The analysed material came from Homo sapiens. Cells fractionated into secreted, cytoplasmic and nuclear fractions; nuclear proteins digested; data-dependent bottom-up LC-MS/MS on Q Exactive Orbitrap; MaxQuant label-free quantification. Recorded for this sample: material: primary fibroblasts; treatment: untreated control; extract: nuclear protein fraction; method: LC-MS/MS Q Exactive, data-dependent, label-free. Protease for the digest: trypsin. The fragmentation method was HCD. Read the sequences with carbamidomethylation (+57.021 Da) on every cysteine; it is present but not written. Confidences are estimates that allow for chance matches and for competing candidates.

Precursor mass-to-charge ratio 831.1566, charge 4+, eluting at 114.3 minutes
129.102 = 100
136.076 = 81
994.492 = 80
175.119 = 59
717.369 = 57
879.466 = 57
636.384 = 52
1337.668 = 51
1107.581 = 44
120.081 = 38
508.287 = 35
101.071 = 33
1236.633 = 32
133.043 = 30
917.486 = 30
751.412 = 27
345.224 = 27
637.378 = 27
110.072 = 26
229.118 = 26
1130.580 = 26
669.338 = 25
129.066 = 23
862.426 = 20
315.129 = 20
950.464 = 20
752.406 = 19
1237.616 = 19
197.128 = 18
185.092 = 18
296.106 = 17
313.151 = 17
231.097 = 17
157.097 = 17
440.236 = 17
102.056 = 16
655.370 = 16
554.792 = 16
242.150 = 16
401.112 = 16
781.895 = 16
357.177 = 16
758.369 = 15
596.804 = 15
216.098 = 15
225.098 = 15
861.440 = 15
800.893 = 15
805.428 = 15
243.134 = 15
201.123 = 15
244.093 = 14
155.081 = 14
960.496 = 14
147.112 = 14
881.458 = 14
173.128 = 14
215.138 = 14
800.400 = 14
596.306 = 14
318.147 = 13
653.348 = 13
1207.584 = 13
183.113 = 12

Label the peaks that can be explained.
y1 +R (175.12) | y3 +AV (345.22) | y4 +Y (508.29) | y5 +K (636.38) | y6 +D (751.41) | y8 +DQ (994.49) | y9 +I (1107.58) | y10 +E (1236.63) | y11 +T (1337.67) | y11^2 (669.34) | y13^2 +YV (800.40) | b2 +GA (129.07) | b3 +I (242.15) | b4 +D (357.18) | b7 +AKV (655.37) | b9 +HS (879.47) | b9^2 (440.24) | b13^2 (596.31) | b15^2 +LE (717.37) | b16^2 +E (781.90) | a2 (101.07) | int. SP-28 (157.10) | int. VT-28 (173.13) | int. VT-18 (183.11) | int. SP (185.09) | int. VT (201.12) | int. LE-28 (215.14) | int. SGA (216.10) | int. HS (225.10) | int. ID (229.12) | int. TE (231.10) | int. LE (243.13) | int. DQ (244.09) | int. PSGA (313.15) | imm. E (102.06) | imm. H (110.07) | imm. C(cam) (133.04) | imm. Y (136.08) | b13^2+i (596.80)

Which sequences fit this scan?
GAIDAKVHSPSGALEECYVTEIDQDKYAVR, high, 99%

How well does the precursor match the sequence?
The mass error is -0.3 ppm, as the calculated m/z is 831.1569.

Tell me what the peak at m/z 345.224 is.
The peak at m/z 345.224 is assigned to y3, which represents the last 3 residues (AVR), charge 1+.

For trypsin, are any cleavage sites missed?
Count: 2. Location: after K6 and K26.